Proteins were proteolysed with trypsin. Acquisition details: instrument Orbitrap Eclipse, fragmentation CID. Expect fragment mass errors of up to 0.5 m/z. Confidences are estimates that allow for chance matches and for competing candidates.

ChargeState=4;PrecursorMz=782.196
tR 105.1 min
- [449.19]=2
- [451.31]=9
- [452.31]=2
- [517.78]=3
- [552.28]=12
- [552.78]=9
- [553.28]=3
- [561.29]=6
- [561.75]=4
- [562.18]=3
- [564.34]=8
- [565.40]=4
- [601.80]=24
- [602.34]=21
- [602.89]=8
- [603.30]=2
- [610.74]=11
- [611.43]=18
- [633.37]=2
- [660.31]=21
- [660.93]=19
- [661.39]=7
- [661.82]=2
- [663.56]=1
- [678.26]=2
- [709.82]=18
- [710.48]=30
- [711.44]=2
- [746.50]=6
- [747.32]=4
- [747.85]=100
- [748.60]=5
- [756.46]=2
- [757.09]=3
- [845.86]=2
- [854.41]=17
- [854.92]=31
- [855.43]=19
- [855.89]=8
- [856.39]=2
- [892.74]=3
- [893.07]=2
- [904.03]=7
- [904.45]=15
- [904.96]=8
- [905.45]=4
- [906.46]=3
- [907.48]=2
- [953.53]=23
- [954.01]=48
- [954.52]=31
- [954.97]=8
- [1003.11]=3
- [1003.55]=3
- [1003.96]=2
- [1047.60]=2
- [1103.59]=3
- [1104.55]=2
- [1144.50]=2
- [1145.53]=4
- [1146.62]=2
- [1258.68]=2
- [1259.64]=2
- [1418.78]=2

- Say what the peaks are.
  - y1, 451.31
- y2, 564.34
- y11++, 756.46
- y13++, 854.92
- y14++, 904.45
- y15++, 954.01
- y16++, 1003.11
- b3, 633.37
- b4, 746.50
- b8++, 610.74
- b9++, 660.31
- b10, 1418.78
- b10++, 709.82
- b7-H2O, 1103.59
- y11-H2O++ or y11-NH3++, 747.85
- y1 13C, 452.31
- y2 13C, 565.40
- b4 13C, 747.32
- b7-H2O 13C, 1104.55

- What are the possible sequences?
  [+304.2071]-ITNLC[+57.0215]QSVVVPVPVFGDVSM[+15.9949]VLK[+304.2071], near certain, 99%

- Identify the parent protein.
  Cholesterol esterase (KY5_5546, A0A291QGF0), residues 86 to 108.

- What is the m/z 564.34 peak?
  The ion y2 accounts for m/z 564.34: the last 2 residues (LK), charge 1+.